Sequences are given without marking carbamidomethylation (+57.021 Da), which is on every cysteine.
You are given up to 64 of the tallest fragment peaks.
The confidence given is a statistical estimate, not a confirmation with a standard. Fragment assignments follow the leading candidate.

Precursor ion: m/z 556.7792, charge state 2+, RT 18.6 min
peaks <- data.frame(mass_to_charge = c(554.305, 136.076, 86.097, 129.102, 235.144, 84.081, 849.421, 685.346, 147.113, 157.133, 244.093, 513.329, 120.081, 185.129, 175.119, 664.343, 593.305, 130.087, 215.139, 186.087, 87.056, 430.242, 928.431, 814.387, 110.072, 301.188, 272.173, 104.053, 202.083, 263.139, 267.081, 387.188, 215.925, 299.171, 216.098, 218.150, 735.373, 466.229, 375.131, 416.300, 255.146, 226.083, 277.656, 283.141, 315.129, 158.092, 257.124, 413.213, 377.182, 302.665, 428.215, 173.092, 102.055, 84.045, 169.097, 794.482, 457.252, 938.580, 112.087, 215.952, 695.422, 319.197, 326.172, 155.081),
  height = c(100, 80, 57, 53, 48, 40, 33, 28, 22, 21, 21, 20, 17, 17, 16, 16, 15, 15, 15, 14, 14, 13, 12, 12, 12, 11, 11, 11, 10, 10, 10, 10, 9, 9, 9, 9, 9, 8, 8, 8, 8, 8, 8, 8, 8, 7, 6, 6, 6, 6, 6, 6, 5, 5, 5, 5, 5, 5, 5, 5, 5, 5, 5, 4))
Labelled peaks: imm E-H2O at 84.05, imm L/I at 86.10, imm N at 87.06, imm E at 102.06, imm M at 104.05, imm R-NH3 at 112.09, a2 at 157.13, y1-NH3 at 158.09, y1 at 175.12, b2 at 185.13, y2-NH3 at 255.15, y2 at 272.17, y5²⁺ at 277.66, int. PAN at 283.14, b3 at 299.17, int. ANE at 315.13, int. NEM at 375.13, b4 at 428.22, y4 at 457.25, y5 at 554.31, y6 at 685.35, y7 at 814.39, y8 at 928.43
Match: LANEMPANPR
Assignment confidence: very high
Chemical formula: C46H77N15O15S
Monoisotopic mass: 1111.5444 Da
Intensity explained: 38%
Backbone bonds with an ion: 7 of 9
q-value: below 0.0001
Protein: Programmed cell death protein 4 (EmuJ_000802600, A0A068Y7G5)
Location: 470-479
Organism: Echinococcus multilocularis
Stretches of unproven order: L1-A2, A7-N8

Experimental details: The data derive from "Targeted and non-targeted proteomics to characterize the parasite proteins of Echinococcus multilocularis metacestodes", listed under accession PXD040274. The sample was sourced from Echinococcus multilocularis. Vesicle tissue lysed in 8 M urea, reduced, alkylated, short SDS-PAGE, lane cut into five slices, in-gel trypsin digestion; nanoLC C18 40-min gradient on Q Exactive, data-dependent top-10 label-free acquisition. Sample details: material: metacestode vesicle tissue; method: nanoLC C18, Q Exactive, data-dependent label-free. Digestion of the proteins employed trypsin. MS2 fragmentation method: HCD.